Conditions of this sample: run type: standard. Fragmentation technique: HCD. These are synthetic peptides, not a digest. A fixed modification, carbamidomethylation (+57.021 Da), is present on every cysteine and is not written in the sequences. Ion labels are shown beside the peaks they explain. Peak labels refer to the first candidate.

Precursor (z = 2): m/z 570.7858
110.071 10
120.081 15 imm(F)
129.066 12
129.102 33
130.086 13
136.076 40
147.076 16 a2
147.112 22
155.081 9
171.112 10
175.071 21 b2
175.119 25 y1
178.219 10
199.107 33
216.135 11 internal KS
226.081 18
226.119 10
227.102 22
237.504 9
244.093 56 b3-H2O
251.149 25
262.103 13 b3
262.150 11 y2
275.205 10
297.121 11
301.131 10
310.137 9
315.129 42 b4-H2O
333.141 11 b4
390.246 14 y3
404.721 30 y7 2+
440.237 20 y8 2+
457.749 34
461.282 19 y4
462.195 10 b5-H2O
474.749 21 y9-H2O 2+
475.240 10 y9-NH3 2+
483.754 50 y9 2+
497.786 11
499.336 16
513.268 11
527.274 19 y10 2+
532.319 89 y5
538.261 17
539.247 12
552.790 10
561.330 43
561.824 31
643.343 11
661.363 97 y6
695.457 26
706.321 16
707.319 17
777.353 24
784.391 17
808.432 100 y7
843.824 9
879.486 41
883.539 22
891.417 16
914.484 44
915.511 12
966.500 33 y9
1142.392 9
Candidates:
  SSSAFEAAKSR: confident, 99%
Chemical formula: C47H77N15O18
Theoretical neutral mass: 1139.5571 Da
Error: -0.0 ppm
Matched intensity: 49%
Cleavages seen: 10 of 10